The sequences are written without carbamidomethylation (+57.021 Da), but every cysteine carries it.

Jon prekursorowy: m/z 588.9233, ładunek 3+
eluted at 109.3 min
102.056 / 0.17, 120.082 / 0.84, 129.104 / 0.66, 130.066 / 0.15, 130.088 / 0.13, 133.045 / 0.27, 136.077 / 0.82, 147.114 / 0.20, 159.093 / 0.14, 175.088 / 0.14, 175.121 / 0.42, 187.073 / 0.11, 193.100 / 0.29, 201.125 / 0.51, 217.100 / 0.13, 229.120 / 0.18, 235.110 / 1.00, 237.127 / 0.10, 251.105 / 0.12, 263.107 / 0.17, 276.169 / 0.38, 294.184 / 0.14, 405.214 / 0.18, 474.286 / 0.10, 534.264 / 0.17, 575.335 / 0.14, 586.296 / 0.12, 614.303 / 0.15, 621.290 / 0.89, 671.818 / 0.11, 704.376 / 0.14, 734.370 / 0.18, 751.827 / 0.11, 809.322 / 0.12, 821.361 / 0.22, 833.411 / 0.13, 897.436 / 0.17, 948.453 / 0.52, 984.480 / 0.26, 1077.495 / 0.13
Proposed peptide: DFCN(deam)DKSYISEETR (near certain, 99%)
PTMs: deamidation on N4
Calculated monoisotopic mass: 1763.7308 Da
Precursor error: +9.7 ppm
Source protein: Sister chromatid cohesion protein PDS5 homolog A (PDS5A, Q29RF7)
Protein positions: 1114-1127
Order not shown by the fragments: D1-F2, D5-K6, S10-E11
Fragment assignments: 175.121 y1 | 276.169 y2 | 405.214 y3 | 621.290 y5 | 734.370 y6 | 897.436 y7 | 984.480 y8 | 614.303 y10++ | 671.818 y11++ | 751.827 y12++ | 263.107 b2 | 235.110 a2 | 201.125 int IS | 251.105 int SY | 102.056 Imm-E | 120.082 Imm-F | 133.045 Imm-C(cam) | 136.077 Imm-Y

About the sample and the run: Sample origin: Homo sapiens. The sample: material: cell line. Peptides were generated by digestion with trypsin. Precursor fragmentation: HCD.